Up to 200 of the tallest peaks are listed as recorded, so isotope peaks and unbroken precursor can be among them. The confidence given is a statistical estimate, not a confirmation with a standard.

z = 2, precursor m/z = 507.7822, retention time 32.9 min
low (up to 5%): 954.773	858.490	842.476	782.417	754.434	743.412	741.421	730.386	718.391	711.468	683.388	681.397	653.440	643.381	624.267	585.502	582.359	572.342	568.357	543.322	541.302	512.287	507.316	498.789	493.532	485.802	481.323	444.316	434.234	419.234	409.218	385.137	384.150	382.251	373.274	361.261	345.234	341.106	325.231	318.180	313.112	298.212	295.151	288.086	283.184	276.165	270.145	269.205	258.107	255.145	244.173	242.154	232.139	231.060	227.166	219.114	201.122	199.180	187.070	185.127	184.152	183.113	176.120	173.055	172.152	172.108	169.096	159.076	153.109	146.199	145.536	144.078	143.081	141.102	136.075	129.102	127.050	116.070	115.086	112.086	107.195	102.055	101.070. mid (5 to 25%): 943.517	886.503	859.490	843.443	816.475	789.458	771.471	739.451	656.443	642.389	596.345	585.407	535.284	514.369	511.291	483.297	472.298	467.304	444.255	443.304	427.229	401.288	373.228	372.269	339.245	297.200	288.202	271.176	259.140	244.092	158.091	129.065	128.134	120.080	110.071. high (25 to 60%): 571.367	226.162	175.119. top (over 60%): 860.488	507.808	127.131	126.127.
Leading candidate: AGDN[Deamidated]AALLLR
P(correct): 0.99
Chemical formula: C43H75N13O15
Mass error: -0.7 ppm
Matched intensity: 18%
Bonds covered: 9 of 9
Stretches of unproven order: none
Assignments: y1 = 175.119; y2 = 288.202; y3 = 401.288; y4 = 514.369; y5 = 585.407; y6 = 656.443; y7 = 771.471; y8 = 886.503; y9 = 943.517; b2 = 129.065; b3 = 244.092; y1-NH3 = 158.091; y2-NH3 = 271.176; b4-H2O = 341.106; a2 = 101.070; internal-N[Deamidated]AA = 258.107; internal-ALL = 298.212; Imm-R-NH3 = 112.086; y1 M+1 = 176.120

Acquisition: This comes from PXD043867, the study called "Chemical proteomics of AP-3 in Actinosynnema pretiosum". The origin of the sample is Actinosynnema pretiosum. Proteolytic enzyme: trypsin. The peptide ions were fragmented by HCD; the mass spectrometer was Orbitrap Fusion Lumos.